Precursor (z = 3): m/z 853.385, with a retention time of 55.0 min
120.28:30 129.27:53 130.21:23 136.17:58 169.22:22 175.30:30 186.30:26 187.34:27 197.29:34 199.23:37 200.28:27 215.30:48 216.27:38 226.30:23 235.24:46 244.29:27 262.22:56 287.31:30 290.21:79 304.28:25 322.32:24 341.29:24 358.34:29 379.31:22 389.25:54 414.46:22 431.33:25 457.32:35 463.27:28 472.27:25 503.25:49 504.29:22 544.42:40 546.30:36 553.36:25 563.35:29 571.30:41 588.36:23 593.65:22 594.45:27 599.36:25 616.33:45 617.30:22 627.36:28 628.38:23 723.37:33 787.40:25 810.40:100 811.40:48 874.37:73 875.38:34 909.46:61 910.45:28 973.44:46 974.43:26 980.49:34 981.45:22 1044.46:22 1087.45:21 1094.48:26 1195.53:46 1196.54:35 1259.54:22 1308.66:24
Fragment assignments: 175.30 y1 +R; 322.32 y2 +F; 235.24 y3(2+) +M[Oxidation]; 627.36 y5 +GT; 787.40 y6 +C[Carbamidomethyl]; 874.37 y7 +S; 1044.46 y9 +AV; 1259.54 y11 +TN; 290.21 b2 +C[Carbamidomethyl]E; 389.25 b3 +V; 503.25 b4 +N; 616.33 b5 +I; 1087.45 b9; 304.28 y2-18; 553.36 y4-17; 599.36 b5-17; 262.22 a2; 588.36 a5; 973.44 y8 or b8; 120.28 imm(F); 504.29 b4 13C; 617.30 b5 13C; 875.38 y7 13C
Best candidate: C[Carbamidomethyl]EVNINDQNVITNAVSC[Carbamidomethyl]GTM[Oxidation]FR
Conf.: 0.99
Modifications: carbamidomethylation on C1, carbamidomethylation on C17 and oxidation on M20
Calculated mass: 2557.1359 Da
Share of listed intensity explained: 37%
Taxon: Escherichia coli
Observed mass: 2557.133 Da

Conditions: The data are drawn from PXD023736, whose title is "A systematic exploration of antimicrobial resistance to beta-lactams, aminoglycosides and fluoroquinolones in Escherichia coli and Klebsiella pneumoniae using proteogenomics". The sample comes from Escherichia coli. Proteolysis was carried out with trypsin. The mass spectrometer used was Orbitrap Fusion Lumos, with HCD as the fragmentation method. Expect fragment mass errors of up to 0.5 m/z.